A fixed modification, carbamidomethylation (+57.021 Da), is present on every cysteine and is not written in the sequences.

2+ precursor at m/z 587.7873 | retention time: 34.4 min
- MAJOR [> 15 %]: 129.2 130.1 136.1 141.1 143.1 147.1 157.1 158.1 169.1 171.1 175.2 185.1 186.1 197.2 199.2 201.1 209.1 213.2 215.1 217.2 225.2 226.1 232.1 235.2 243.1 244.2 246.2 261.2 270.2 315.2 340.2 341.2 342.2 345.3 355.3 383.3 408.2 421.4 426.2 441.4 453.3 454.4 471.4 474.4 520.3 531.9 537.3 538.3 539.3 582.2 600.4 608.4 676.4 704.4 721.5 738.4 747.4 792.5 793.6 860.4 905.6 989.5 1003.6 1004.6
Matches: {"NAEIAHMFNK": 0.99}
Modified residues: none
Formula: C51H79N15O15S
Theoretical neutral mass: 1173.5601 Da
Error: -0.0 ppm
Intensity explained: 27%
Bond coverage: 8 of 9
Protein: Dihydrolipoyl dehydrogenase (lpd, I7FX95)
Protein positions: 55-64
Taxon: Mycolicibacterium smegmatis
Observed mass: 1173.560 Da
Ions assigned: y1-H2O at 129.2; y1 at 147.1; a2 at 158.1; b2-NH3 at 169.1; b2 at 186.1; y2-H2O at 243.1; y2 at 261.2; b3 at 315.2; y3 at 408.2; y4 at 539.3; y5 at 676.4; y6 at 747.4; y7 at 860.4; y8 at 989.5

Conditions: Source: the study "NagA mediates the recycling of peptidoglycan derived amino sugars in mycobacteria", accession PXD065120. Derived from Mycolicibacterium smegmatis. Experimental condition: material: whole cells; medium: Middlebrook 7H9; time: mid-exponential phase (OD600 0.8); genotype: wild type. Enzyme used for proteolysis: trypsin. The instrument in this experiment was Orbitrap Fusion. The fragment scans are low resolution (about ±0.5 m/z).